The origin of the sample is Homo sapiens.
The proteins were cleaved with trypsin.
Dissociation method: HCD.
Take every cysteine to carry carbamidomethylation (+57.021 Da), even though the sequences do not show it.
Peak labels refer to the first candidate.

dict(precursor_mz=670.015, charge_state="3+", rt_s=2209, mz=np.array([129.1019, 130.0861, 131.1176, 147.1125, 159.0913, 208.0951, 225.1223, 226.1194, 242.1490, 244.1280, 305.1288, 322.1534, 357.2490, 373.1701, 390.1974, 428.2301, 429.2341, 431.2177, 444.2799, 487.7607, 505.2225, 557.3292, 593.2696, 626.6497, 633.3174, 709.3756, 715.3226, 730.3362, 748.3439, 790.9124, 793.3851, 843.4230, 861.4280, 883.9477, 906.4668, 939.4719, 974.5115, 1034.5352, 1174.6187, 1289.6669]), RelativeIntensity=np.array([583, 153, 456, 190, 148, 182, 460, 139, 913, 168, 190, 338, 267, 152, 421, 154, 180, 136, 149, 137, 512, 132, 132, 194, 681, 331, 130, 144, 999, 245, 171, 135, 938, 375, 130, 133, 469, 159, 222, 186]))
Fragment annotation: 147.1125 (y1+), 390.1974 (y3+), 505.2225 (y4+), 633.3174 (y5+), 748.3439 (y6+), 861.4280 (y7+), 431.2177 (y7++), 974.5115 (y8+), 487.7607 (y8++), 1174.6187 (y10+), 709.3756 (y12++), 790.9124 (y13++), 883.9477 (y14++), 242.1490 (b2+), 428.2301 (b3+), 1034.5352 (b8+), 129.1019 (y1-H2O+), 130.0861 (y1-NH3+), 373.1701 (y3-NH3+), 730.3362 (y6-H2O+), 843.4230 (y7-H2O+), 939.4719 (y15-NH3++), 225.1223 (b2-NH3+), 244.1280 (internal KD), 429.2341 (internal DSLL), 593.2696 (internal WYKD), 159.0913 (W immonium)
Rank 1: IQWYKDSLLLDKDNEK (confidence 99%)
Elemental formula: C91H142N22O29; Calculated monoisotopic mass: 2007.0313 Da; Intensity explained: 78%; Protein match: Interleukin-1 receptor type 2 (IL1R2, P27930); Protein positions: 167-182; Order not fixed by the main ion series: I1-Q2, K5-D6, S7-L8, N14-E15